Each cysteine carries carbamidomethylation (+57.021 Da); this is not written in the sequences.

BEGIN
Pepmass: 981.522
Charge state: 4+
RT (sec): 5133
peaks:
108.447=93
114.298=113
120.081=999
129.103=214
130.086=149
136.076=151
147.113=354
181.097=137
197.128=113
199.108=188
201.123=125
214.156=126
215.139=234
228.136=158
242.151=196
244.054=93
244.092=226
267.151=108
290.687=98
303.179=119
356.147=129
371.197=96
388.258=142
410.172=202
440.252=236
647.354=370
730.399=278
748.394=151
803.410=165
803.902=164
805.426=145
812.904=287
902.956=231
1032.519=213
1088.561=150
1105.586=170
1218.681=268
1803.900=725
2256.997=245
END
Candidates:
1) RVDYITGKEEVTTMPTIQLEDTALIDFINEVQLK (90%)
Mods: none | Elemental formula: C174H284N42O58S | Backbone bonds with an ion: 10 of 33 | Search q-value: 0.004 | Protein: 5'-nucleotidase, C-terminal domain protein (Modular protein) (FUT82_02800, A0A0B7GW18) | Residues: 375-408
Ions assigned: [(147.113, "y1"), (388.258, "y3"), (730.399, "y6"), (1105.586, "y9"), (1218.681, "y10"), (371.197, "b3"), (647.354, "b5"), (748.394, "b6"), (805.426, "b7"), (1088.561, "b19++"), (129.103, "y1-H2O"), (130.086, "y1-NH3"), (803.410, "b14-H2O++"), (803.902, "b14-NH3++"), (1803.900, "b16-H2O"), (902.956, "b16-NH3++"), (181.097, "internal PT-H2O"), (197.128, "internal IT-H2O"), (199.108, "internal PT"), (201.123, "internal VT"), (214.156, "internal IQ-CO"), (215.139, "internal IT"), (228.136, "internal IN"), (242.151, "internal IQ"), (244.092, "internal NE"), (440.252, "internal PTIQ"), (120.081, "imm F"), (136.076, "imm Y")]

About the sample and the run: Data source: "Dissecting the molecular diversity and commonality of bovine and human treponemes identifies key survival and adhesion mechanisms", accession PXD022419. Experimental condition: material: cell pellet. Digested with trypsin. Analysis was carried out on Q Exactive.